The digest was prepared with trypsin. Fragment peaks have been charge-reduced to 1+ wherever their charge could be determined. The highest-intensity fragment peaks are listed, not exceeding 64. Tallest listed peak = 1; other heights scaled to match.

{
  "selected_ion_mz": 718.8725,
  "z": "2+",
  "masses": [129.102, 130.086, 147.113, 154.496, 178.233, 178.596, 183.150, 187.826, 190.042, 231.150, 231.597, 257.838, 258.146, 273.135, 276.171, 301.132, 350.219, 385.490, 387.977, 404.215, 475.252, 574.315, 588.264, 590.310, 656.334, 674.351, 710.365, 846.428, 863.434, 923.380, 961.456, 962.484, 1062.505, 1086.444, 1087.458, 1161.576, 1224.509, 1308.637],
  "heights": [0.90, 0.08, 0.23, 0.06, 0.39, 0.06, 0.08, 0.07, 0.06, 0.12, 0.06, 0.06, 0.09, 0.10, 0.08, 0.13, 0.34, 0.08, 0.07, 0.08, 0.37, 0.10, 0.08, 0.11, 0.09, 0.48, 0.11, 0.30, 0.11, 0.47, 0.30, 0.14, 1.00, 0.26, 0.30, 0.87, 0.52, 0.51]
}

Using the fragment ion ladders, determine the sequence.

A precursor at m/z 718.8725 with charge 2+ means a neutral mass of 1435.730 Da.

For the y series, read from the C-terminus and start from water plus a proton (19.018):
y1 147.113: +128.095 = K
y3 404.215: +257.102 = a gap consistent with A + W, or C(+57.02) + P, or E + Q
y4 475.252: +71.037 = A
y5 574.315: +99.063 = V
y 846.428: +272.113 = a gap of unknown composition
y 961.456: +115.028 = D
y 1062.505: +101.049 = T
y 1308.637: +246.132 = a gap consistent with F + V
Subtracting the last y ion from MH+: 128.10 = K

b-ion ladder, read starting at the N-terminus, from a single proton (1.007):
b2 276.171: +275.164 = a gap consistent with F + K
b 863.434: +587.263 = a gap of unknown composition
b 962.484: +99.050 = V
b 1161.576: +199.092 = a gap consistent with A + Q
Subtracting water and the last b ion from MH+: 257.15 = a gap consistent with E + K, or R + T

Between the cleavages of b 276.171 and y 1308.637, by the precursor mass: 147.06 = F
Between the cleavages of b 276.171 and y 1062.505, by the precursor mass: 99.07 = V
Between the cleavages of b 1161.576 and y 404.215, by the precursor mass: 128.05 = Q
Between the cleavages of b 1161.576 and y 147.113, by the precursor mass: 129.06 = E

Sequence with mass gaps: KFVTD<gap 272.113>VAQEK.

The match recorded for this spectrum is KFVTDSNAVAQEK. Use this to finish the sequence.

272.113 Da is SNA, whose residues add up to 272.112.
Whole peptide: calculated 1435.731 Da, measured 1435.730.

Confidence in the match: high, 99%
Fragment matches:
- 129.102: y1-H2O
- 130.086: y1-NH3
- 147.113: y1
- 258.146: y2-H2O
- 276.171: b2
- 404.215: y3
- 475.252: y4
- 574.315: y5
- 710.365: prec-NH3++
- 846.428: y8
- 863.434: b8
- 961.456: y9
- 962.484: b9
- 1062.505: y10
- 1161.576: b11
- 1308.637: y12